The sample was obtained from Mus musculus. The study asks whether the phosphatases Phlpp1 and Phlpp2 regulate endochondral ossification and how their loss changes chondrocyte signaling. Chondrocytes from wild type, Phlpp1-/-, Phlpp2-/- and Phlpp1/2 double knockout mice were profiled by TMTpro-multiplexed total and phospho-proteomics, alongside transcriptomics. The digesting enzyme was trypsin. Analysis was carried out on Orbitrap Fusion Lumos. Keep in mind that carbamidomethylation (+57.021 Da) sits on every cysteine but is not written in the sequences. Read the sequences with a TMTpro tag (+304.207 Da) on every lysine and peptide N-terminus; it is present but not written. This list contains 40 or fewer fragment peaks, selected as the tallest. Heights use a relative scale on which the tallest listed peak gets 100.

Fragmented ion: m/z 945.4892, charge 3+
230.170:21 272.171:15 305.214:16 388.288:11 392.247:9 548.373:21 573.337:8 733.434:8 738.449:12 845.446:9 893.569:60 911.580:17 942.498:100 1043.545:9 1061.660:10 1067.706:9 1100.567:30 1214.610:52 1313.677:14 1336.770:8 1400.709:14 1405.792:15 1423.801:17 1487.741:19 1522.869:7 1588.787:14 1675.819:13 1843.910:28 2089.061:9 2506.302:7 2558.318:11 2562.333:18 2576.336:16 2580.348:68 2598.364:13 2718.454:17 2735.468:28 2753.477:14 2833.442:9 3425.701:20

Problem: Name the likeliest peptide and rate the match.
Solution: {"SKS[Phospho]PASTSSVNGTPGSQLSTPR": "95%"}

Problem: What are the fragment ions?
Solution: {"y2": 272.17, "y5": 573.34, "y8": 845.45, "y9": 942.50, "y10": 1043.55, "y11": 1100.57, "y12": 1214.61, "y13": 1313.68, "y14": 1400.71, "y15": 1487.74, "y16": 1588.79, "y17": 1675.82, "y19": 1843.91, "b1": 392.25, "b3-H3PO4": 893.57, "b5-H3PO4": 1061.66, "b8-H3PO4": 1336.77, "b9-H3PO4": 1423.80, "b10-H3PO4": 1522.87, "tag ion": 305.21}